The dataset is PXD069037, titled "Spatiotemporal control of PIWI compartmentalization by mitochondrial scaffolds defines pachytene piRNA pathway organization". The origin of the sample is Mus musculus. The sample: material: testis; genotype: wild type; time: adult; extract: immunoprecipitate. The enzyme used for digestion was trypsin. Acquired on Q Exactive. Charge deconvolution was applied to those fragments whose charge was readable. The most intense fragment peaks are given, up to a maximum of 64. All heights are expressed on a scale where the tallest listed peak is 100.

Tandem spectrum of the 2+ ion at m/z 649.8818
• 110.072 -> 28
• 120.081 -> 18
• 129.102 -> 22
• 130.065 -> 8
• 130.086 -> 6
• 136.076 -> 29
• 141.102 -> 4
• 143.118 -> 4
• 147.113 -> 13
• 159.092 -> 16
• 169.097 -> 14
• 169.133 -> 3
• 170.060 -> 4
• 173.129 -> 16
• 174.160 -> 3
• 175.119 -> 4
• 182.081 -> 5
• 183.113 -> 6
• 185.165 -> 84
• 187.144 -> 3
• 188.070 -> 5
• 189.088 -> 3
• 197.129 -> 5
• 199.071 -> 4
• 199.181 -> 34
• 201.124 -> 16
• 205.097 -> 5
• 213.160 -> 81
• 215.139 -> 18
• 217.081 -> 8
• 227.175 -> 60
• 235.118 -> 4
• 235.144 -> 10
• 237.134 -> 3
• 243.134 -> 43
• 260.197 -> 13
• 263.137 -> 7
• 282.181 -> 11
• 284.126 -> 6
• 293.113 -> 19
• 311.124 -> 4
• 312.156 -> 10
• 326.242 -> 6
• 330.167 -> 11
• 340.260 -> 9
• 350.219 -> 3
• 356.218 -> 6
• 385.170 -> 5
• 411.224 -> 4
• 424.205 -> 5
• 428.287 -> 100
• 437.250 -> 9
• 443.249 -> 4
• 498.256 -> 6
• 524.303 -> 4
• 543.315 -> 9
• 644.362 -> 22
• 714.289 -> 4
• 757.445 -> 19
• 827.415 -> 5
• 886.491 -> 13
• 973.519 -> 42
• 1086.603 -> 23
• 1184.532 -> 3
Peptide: VLLSEITDPAIK
Confidence in the match: 0.99
Molecular formula: C59H103N13O19
Theoretical neutral mass: 1297.7493 Da
Bond coverage: 9 of 11
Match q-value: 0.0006
Protein match: Family with sequence similarity 186, member A (Fam186a, K3W4Q5)
Position in protein: 666-677
Organism: Mus musculus
Residues the ladder does not order: V1-L2, P9-A10
Fragment matches:
• 110.072 -> 28 ?
• 120.081 -> 18 ?
• 129.102 -> 22 y1-H2O
• 130.065 -> 8 ?
• 130.086 -> 6 y1-NH3
• 136.076 -> 29 ?
• 141.102 -> 4 internal PA-CO
• 143.118 -> 4 ?
• 147.113 -> 13 y1
• 159.092 -> 16 ?
• 169.097 -> 14 internal PA
• 169.133 -> 3 ?
• 170.060 -> 4 ?
• 173.129 -> 16 internal LS-CO
• 174.160 -> 3 ?
• 175.119 -> 4 ?
• 182.081 -> 5 ?
• 183.113 -> 6 internal LS-H2O
• 185.165 -> 84 a2
• 187.144 -> 3 internal IT-CO
• 188.070 -> 5 ?
• 189.088 -> 3 internal SE-CO
• 197.129 -> 5 internal IT-H2O
• 199.071 -> 4 internal SE-H2O
• 199.181 -> 34 internal LL-CO
• 201.124 -> 16 internal LS
• 205.097 -> 5 ?
• 213.160 -> 81 b2
• 215.139 -> 18 internal IT
• 217.081 -> 8 internal SE
• 227.175 -> 60 internal LL
• 235.118 -> 4 ?
• 235.144 -> 10 ?
• 237.134 -> 3 ?
• 243.134 -> 43 internal EI
• 260.197 -> 13 y2
• 263.137 -> 7 ?
• 282.181 -> 11 internal PAI
• 284.126 -> 6 internal DPA
• 293.113 -> 19 ?
• 311.124 -> 4 ?
• 312.156 -> 10 internal LSE-H2O
• 326.242 -> 6 b3
• 330.167 -> 11 internal LSE
• 340.260 -> 9 ?
• 350.219 -> 3 ?
• 356.218 -> 6 ?
• 385.170 -> 5 internal TDPA
• 411.224 -> 4 ?
• 424.205 -> 5 ?
• 428.287 -> 100 y4
• 437.250 -> 9 ?
• 443.249 -> 4 internal LLSE
• 498.256 -> 6 ?
• 524.303 -> 4 b5-H2O
• 543.315 -> 9 y5
• 644.362 -> 22 y6
• 714.289 -> 4 ?
• 757.445 -> 19 y7
• 827.415 -> 5 ?
• 886.491 -> 13 y8
• 973.519 -> 42 y9
• 1086.603 -> 23 y10
• 1184.532 -> 3 ?